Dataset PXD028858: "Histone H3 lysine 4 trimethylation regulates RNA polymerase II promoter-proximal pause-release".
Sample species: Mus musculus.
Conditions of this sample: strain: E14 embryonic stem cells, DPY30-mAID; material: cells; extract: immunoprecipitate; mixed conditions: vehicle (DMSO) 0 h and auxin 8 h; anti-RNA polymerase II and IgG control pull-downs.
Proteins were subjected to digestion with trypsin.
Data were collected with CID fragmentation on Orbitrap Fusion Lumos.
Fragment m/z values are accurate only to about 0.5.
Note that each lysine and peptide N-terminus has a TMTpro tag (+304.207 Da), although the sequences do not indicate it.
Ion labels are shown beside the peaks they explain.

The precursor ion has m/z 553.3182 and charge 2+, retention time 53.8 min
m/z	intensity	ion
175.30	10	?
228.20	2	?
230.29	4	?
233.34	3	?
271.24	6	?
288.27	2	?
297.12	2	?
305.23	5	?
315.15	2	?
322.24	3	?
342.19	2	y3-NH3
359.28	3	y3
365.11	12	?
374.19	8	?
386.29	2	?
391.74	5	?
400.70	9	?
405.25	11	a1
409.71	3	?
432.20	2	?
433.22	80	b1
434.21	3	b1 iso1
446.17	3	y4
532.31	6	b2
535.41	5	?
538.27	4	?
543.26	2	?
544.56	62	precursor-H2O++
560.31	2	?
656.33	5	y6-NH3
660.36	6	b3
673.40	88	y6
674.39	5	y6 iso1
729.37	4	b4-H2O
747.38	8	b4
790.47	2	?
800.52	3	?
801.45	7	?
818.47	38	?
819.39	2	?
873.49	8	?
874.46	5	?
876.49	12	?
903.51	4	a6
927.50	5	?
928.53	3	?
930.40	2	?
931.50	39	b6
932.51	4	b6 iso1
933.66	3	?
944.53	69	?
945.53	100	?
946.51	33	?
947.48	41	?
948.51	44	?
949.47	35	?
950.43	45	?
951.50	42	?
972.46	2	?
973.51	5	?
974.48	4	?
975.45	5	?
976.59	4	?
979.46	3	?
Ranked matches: {"QVQSSPR": "uncertain, 55%", "EQGQALR": "outside chance, 15%"}
Another sequence also explains some of the peaks.
Neutral mass: 1104.622 Da